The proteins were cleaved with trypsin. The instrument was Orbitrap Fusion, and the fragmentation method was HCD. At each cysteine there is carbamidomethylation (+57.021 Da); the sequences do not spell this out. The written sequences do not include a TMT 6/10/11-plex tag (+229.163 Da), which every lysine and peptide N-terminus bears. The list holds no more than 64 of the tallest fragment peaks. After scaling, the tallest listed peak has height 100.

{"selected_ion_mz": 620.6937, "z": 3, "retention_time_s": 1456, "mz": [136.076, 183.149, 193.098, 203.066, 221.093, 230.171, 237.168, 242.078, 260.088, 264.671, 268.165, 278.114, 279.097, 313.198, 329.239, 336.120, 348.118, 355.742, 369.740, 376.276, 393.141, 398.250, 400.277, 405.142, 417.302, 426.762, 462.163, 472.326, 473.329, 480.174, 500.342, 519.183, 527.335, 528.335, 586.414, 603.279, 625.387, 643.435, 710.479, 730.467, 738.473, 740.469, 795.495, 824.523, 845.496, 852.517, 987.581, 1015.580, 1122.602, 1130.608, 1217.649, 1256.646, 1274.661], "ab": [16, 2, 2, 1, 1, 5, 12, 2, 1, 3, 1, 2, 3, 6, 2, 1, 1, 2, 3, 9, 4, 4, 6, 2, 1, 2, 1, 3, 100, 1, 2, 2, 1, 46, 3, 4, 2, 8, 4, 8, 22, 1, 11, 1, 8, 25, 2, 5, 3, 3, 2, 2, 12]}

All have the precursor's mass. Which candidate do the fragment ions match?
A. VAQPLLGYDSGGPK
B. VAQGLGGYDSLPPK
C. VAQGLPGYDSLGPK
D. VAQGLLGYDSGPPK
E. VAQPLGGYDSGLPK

E

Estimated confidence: high
Ions assigned: 473.329 y2+, 528.335 b3+, 852.517 b7+, 738.473 b5+, 136.076 immonium Y, 1274.661 b11+, 237.168 y2++, 795.495 b6+, 376.276 y1+, 643.435 y4+, 730.467 y5+, 845.496 y6+, 400.277 b2+, 230.171 whole tag, 1015.580 b8+, 393.141 int(GGYD), 710.479 a5+, 603.279 int(PLGGYD), 586.414 y3+, 1130.608 b9+, 1122.602 y9+, 279.097 int(YD), 329.239 b1+, 500.342 a3+, 625.387 b4+, 193.098 int(GY-CO), 1217.649 b10+, 1256.646 b11-H2O+, 242.078 int(DSG-H2O), 278.114 int(GGY), 987.581 a8+, 336.120 int(GYD), 268.165 int(PLG), 203.066 int(DS), 221.093 int(GY), 260.088 int(DSG), 824.523 a7+